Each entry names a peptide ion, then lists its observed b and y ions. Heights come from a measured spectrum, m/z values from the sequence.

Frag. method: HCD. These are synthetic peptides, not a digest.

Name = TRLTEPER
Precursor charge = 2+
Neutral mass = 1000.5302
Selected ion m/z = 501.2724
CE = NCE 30
#Ion m/z	abundance (%)	label
175.119	100	y1
258.156	16	b2
265.632	6	y4^2+
349.695	6	b6^2+
401.214	98	y3
450.749	11	y7^2+
530.257	15	y4
601.330	93	b5
631.305	22	y5
744.389	43	y6
827.426	58	b7

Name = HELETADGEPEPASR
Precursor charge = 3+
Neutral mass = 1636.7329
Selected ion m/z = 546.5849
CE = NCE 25
#Ion m/z	abundance (%)	label
175.119	1	y1
215.624	5	y4^2+
267.109	3	b2
328.672	95	y6^2+
333.188	1	y3
341.164	2	b6^2+
380.193	2	b3
398.677	4	b7^2+
427.188	4	b8^2+
430.241	43	y4
491.709	1	b9^2+
509.235	9	b4
559.283	6	y5
610.283	10	b5
656.336	100	y6
681.320	16	b6
785.379	1	y7
796.347	20	b7
842.400	2	y8
853.369	28	b8
957.427	1	y9
982.411	46	b9

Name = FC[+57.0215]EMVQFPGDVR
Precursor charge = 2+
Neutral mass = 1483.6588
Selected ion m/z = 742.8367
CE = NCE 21
#Ion m/z	abundance (%)	label
175.119	6	y1
274.187	24	y2
308.106	41	b2
437.149	41	b3
446.236	5	y4
543.289	100	y5
568.189	35	b4
589.287	4	y10^2+
667.258	43	b5
669.302	16	y11^2+
690.357	75	y6
795.316	32	b6
818.416	98	y7
917.484	47	y8
942.385	48	b7
1039.438	2	b8
1048.524	29	y9
1177.567	43	y10
1211.486	6	b10
1310.554	2	b11

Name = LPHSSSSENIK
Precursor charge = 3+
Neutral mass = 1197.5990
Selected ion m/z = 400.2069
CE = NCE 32
#Ion m/z	abundance (%)	label
147.113	100	y1
174.605	4	b3^2+
211.144	6	b2
218.121	1	b4^2+
260.197	42	y2
295.661	5	y5^2+
339.177	4	y6^2+
348.203	24	b3
374.240	47	y3
426.209	8	y8^2+
435.235	6	b4
494.738	82	y9^2+
503.282	36	y4
522.267	6	b5
543.265	38	y10^2+
590.314	64	y5
609.299	4	b6
677.346	31	y6
696.331	2	b7
764.378	24	y7
825.374	4	b8
851.411	96	y8
939.417	7	b9
988.469	10	y9

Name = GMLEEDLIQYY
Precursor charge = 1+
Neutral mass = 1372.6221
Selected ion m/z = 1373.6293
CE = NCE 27
#Ion m/z	abundance (%)	label
182.081	2	y1
189.069	1	b2
302.153	5	b3
345.145	2	y2
431.196	8	b4
473.203	8	y3
560.238	9	b5
586.287	3	y4
675.265	29	b6
699.371	2	y5
788.349	100	b7
901.434	79	b8
943.441	1	y7
1029.492	34	b9
1192.555	36	b10

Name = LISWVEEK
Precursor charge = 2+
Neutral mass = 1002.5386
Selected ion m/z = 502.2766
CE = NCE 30
#Ion m/z	abundance (%)	label
147.113	19	y1
227.175	30	b2
276.155	9	y2
314.207	3	b3
389.193	6	y6^2+
405.198	7	y3
445.735	5	y7^2+
504.266	10	y4
690.346	9	y5
777.378	100	y6
890.462	13	y7

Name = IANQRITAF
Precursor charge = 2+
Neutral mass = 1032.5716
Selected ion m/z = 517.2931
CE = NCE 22
#Ion m/z	abundance (%)	label
166.086	70	y1
185.128	69	b2
237.123	79	y2
292.169	1	b5^2+
299.171	11	b3
338.171	23	y3
348.711	4	b6^2+
368.211	1	y6^2+
399.235	35	b7^2+
425.233	46	y7^2+
427.230	6	b4
434.754	91	b8^2+
451.255	7	y4
460.751	14	y8^2+
583.331	14	b5
607.356	16	y5
696.415	41	b6
735.415	17	y6
797.463	66	b7
849.458	100	y7
868.500	50	b8
920.495	45	y8

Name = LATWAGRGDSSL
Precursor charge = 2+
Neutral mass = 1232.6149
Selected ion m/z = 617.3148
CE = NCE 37
#Ion m/z	abundance (%)	label
132.102	10	y1
185.128	38	b2
219.134	8	y2
286.176	9	b3
306.166	1	y3
551.767	2	b11^2+
634.315	3	y6
691.337	44	y7
756.415	1	b7
762.374	100	y8
928.464	7	b9
948.453	43	y9
1015.496	3	b10
1049.501	36	y10
1102.528	4	b11
1120.538	15	y11

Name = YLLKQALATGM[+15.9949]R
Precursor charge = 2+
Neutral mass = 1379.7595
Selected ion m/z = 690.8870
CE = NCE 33
#Ion m/z	abundance (%)	label
175.119	9	y1
277.155	100	b2
322.154	1	y2
379.176	7	y3
390.239	12	b3
432.224	1	y8^2+
480.223	12	y4
496.271	31	y9^2+
518.334	5	b4
551.261	24	y5
552.813	21	y10^2+
609.355	5	y11^2+
646.392	19	b5
664.345	26	y6
717.429	9	b6
735.382	50	y7
830.513	5	b7
863.440	73	y8
991.535	26	y9
1002.598	2	b9
1104.619	13	y10
1217.703	1	y11